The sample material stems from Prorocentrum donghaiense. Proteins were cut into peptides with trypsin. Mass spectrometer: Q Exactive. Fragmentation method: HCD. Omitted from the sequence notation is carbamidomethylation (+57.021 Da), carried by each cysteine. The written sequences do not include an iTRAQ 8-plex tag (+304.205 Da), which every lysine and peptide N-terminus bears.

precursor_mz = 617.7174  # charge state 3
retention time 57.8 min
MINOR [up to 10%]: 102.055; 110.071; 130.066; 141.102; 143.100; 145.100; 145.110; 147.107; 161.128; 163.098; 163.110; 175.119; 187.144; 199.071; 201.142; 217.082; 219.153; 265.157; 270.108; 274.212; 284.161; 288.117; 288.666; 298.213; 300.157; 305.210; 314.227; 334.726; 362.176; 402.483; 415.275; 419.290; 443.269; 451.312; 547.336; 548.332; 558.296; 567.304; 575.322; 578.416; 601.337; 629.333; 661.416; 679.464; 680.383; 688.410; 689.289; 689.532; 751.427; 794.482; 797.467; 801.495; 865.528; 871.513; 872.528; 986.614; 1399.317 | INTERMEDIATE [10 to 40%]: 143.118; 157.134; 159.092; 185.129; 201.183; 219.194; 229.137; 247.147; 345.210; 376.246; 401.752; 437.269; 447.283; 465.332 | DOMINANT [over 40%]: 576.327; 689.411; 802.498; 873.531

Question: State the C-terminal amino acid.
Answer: That is lysine (K).

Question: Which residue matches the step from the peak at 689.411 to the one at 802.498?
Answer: The two peaks differ by 113.087; this matches leucine or isoleucine (L/I), residue mass 113.084.

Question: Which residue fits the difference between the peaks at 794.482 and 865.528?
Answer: The gap amounts to 71.046; the matching residue is alanine (A) at residue mass 71.037.

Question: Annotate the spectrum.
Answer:
451.31: y1 +K
794.48: y4 +ETI
865.53: y5 +A
376.25: b1 +A
447.28: b2 +A
576.33: b3 +E
689.41: b4 +L
802.50: b5 +L
873.53: b6 +A
986.61: b7 +L
419.29: a2
548.33: a3
661.42: a4
157.13: internal LA-28
185.13: internal LA
298.21: internal LLA
102.06: E immonium
305.21: whole tag

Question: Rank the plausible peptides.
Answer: AAELLALAETIK
Confidence: 0.99

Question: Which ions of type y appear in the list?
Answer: y1, y4 and y5.